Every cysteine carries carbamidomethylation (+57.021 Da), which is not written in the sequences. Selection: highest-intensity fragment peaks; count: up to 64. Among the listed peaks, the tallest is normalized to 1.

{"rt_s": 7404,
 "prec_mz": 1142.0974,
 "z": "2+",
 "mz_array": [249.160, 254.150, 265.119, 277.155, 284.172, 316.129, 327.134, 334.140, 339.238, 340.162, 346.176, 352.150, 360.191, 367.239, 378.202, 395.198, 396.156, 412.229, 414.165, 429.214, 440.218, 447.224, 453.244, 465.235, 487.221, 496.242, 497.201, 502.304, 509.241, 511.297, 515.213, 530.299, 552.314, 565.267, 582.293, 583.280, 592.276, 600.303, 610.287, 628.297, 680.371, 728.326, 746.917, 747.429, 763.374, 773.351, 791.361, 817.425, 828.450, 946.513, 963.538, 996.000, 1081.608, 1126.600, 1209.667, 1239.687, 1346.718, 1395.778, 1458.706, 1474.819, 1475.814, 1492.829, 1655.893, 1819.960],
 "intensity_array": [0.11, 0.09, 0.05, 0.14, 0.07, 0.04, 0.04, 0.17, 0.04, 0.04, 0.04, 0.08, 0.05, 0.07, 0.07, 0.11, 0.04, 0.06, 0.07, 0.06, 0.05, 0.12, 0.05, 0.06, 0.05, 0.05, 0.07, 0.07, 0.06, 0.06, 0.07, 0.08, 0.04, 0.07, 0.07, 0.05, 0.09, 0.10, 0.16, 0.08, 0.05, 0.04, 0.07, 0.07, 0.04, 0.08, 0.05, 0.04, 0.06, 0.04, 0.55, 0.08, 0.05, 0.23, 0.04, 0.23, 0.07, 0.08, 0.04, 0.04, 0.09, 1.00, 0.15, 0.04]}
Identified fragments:
| m/z | ion |
|---|---|
| 1492.829 | y13 |
| 963.538 | y8 |
| 1239.687 | y10 |
| 1126.600 | y9 |
| 334.140 | internal-YTS-H2O |
| 610.287 | b5-H2O |
| 1655.893 | y14 |
| 277.155 | b2 |
| 447.224 | b4-H2O |
| 249.160 | a2 |
| 600.303 | a5 |
| 254.150 | internal-PGV |
| 352.150 | internal-YTS |
| 628.297 | b5 |
| 1395.778 | y12 |
| 530.299 | internal-PGVLY |
| 773.351 | b6-H2O |
| 746.917 | y13²⁺ |
| 378.202 | b3 |
| 284.172 | y2 |
| 414.165 | internal-SYY |
| 515.213 | internal-YTSY |
| 511.297 | y4 |
| 465.235 | b4 |
| 828.450 | y14²⁺ |
| 412.229 | y3 |
| 680.371 | internal-PNQLVQ |
| 265.119 | internal-YT |
| 791.361 | b6 |
| 360.191 | b3-H2O |
| 453.244 | internal-PNQL |
| 552.314 | internal-PNQLV |
| 340.162 | internal-PNQ |
| 327.134 | internal-YY |
| 396.156 | internal-SYY-H2O |
| 946.513 | y8-NH3 |
Candidate sequences:
1. LYTSYYPGVLYPNQLVQHK: 99%
Mods: none; Elemental formula: C109H159N25O29; Precursor mass error: +2.9 ppm; Intensity explained: 73%; Residues the ladder does not order: L1-Y2, G8-V9, P12-L15, H18-K19

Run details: The study covers Leishmania tarentolae and Trypanosoma cruzi cruzi. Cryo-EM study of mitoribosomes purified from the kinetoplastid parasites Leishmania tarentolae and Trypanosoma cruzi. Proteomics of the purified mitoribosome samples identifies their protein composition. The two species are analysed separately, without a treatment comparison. Proteins were digested with trypsin. MS used: Q Exactive.